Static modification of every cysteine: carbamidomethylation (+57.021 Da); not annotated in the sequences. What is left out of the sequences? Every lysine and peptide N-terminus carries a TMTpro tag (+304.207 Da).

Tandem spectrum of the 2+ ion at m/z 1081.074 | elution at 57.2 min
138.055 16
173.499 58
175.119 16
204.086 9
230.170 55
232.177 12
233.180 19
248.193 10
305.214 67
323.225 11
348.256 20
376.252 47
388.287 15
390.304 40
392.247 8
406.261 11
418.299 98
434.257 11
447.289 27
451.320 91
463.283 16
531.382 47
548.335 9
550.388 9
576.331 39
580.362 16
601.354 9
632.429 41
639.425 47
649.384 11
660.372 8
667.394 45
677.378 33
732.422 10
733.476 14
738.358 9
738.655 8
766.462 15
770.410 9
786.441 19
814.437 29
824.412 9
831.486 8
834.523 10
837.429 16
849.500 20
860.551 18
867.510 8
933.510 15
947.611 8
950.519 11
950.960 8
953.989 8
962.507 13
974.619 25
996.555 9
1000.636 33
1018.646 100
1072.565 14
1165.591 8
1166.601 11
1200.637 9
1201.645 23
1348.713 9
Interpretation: AAETHFGFETVSEK
Match confidence: high, 99%
Other contenders: -
Modifications: only the fixed ones; Chemical formula: C85[13C]14H151N19[15N]4O30; Calculated mass: 2160.1348 Da; Explained intensity: 37%; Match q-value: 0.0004; Measured neutral mass: 2160.133 Da
Peak identities: 305.214: intact tag | 348.256: a1 | 376.252: b1 | 447.289: b2 | 451.320: y1 | 548.335: a3 | 576.331: b3 | 580.362: y2 | 649.384: y3-H2O | 667.394: y3 | 677.378: b4 | 766.462: y4 | 786.441: a5 | 814.437: b5 | 849.500: y5-H2O | 867.510: y5 | 996.555: y6 | 1072.565: p-NH3 2+ | 1165.591: b8 | 1166.601: b8 M+1 | 1200.637: y8

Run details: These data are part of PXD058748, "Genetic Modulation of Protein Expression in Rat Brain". Taxonomy: Rattus norvegicus. Experimental condition: material: whole brain. Protein digestion was performed with trypsin. Setup: Orbitrap Fusion, HCD.